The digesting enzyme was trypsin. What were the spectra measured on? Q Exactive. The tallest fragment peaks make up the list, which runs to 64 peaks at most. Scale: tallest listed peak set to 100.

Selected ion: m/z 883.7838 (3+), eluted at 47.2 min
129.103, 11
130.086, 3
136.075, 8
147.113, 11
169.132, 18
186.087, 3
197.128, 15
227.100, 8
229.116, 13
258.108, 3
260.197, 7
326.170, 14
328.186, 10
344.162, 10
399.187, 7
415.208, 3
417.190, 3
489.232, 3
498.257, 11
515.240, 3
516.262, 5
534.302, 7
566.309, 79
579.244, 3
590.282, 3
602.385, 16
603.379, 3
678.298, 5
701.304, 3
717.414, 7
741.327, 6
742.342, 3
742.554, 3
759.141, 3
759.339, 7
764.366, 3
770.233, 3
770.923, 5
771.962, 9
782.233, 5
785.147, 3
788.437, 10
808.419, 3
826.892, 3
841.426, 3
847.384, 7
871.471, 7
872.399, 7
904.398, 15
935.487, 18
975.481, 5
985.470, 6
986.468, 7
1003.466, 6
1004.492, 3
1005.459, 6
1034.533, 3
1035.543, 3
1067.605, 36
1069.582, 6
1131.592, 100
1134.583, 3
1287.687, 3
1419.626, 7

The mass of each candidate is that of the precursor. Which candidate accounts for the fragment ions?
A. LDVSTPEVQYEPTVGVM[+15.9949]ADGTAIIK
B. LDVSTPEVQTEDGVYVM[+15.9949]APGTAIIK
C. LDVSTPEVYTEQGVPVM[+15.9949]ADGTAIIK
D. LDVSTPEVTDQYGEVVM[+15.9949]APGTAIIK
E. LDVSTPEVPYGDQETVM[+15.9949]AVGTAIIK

Select C (LDVSTPEVYTEQGVPVM[+15.9949]ADGTAIIK). Per candidate, the matched b and y ions number 10 for A, 7 for B, 14 for C, 7 for D and 7 for E.

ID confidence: 99%
Explained peaks:
147.113 → y(1)
260.197 → y(2)
602.385 → y(6)
717.414 → y(7)
788.437 → y(8)
935.487 → y(9)
1131.592 → y(11)
566.309 → y(11)++
1287.687 → y(13)
229.116 → b(2)
328.186 → b(3)
516.262 → b(5)
841.426 → b(8)
1004.492 → b(9)
129.103 → y(1)-H2O
130.086 → y(1)-NH3
1067.605 → y(11)-CH4SO
498.257 → b(5)-H2O
986.468 → b(9)-H2O
169.132 → internal VP-CO
186.087 → internal QG
197.128 → internal VP
227.100 → internal PE
258.108 → internal EQ
326.170 → internal PEV
344.162 → internal PVM[+15.9949]
489.232 → internal PEVY
590.282 → internal PEVYT
136.075 → imm Y